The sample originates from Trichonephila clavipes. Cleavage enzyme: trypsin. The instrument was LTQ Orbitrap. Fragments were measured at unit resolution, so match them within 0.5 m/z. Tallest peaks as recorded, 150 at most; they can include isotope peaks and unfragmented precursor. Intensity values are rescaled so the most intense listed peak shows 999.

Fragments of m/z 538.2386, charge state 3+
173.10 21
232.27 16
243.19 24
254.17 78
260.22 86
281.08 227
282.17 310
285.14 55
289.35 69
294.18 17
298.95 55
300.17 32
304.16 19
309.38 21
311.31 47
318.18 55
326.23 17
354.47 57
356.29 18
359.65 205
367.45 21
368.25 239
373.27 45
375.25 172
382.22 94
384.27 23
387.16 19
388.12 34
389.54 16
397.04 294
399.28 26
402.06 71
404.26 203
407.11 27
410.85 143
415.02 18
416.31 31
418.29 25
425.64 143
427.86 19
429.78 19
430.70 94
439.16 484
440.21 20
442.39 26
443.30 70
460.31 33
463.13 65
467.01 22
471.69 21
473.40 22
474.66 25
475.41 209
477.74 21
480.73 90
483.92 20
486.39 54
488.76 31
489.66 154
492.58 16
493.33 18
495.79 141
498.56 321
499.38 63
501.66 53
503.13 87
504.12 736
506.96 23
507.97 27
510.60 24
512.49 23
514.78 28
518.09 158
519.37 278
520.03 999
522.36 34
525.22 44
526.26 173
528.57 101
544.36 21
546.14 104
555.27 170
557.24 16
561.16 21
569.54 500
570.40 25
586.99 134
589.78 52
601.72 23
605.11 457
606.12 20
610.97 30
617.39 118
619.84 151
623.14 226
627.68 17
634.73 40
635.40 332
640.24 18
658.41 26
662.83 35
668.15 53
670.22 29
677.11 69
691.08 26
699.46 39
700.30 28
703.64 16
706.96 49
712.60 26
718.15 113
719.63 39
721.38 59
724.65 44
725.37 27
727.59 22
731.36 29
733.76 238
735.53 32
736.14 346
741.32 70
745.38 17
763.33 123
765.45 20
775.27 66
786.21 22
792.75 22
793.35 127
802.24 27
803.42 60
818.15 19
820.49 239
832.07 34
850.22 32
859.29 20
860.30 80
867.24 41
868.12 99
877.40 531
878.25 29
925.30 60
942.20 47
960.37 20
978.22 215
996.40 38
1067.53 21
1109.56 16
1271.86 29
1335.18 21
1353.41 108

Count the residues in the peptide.
The peptide has 15 residues.

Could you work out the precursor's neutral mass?
That works out to 1611.694 Da: (m/z − 1.00728) × 3.

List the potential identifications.
MGDMTSLGGQMEDLK
How sure: 0.99

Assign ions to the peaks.
- y2, 260.22
- y3, 375.25
- y4, 504.12
- y5, 635.40
- y6, 763.33
- y6^2, 382.22
- y7, 820.49
- y7^2, 410.85
- y8, 877.40
- y8^2, 439.16
- y9^2, 495.79
- y11^2, 589.78
- y14^2, 741.32
- b6, 623.14
- b7, 736.14
- b8, 793.35
- b8^2, 397.04
- b9, 850.22
- b9^2, 425.64
- b10, 978.22
- b10^2, 489.66
- b11^2, 555.27
- b12^2, 619.84
- b13, 1353.41
- b14^2, 733.76
- y5-H2O, 617.39
- b5-H2O, 518.09
- b6-H2O, 605.11
- b7-H2O, 718.15
- b7-H2O^2, 359.65
- b10-H2O^2, 480.73
- b11-H2O^2, 546.14
- b6-H2O+i, 606.12
- y8+i, 878.25